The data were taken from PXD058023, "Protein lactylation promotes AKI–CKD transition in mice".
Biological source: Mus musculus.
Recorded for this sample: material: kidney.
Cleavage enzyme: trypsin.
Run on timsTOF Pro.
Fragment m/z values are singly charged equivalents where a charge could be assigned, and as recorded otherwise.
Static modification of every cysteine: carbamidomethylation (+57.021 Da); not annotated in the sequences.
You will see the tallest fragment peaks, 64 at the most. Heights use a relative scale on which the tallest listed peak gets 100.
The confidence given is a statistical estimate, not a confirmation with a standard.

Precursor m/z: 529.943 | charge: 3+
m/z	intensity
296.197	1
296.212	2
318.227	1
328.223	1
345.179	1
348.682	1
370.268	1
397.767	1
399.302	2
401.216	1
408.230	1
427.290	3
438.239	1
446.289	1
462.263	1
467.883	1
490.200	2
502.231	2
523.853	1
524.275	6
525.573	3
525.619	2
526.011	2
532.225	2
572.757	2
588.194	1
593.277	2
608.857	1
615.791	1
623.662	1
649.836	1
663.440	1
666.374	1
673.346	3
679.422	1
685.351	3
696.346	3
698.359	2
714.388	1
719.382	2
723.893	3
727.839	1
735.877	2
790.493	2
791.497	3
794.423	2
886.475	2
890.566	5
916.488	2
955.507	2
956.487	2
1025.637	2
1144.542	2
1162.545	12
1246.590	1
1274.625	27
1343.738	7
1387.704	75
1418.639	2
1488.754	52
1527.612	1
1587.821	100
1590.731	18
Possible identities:
#1 VTILCDKFSGHPK(hib) - 55%
#2 VTILCDK(hib)FSGHPK - 35%
Localization is not certain.
Neutral mass: 1586.807 Da
Fragment ions (top candidate):
b3-H2O	296.197
int. TIL	328.223
b4	427.290
int. ILCD	502.231
y4	524.275
y9-NH3++	572.757
y11-H2O++	685.351
y12-H2O++	735.877
y7	886.475
y10	1274.625
y11	1387.704
y12	1488.754
prec	1587.821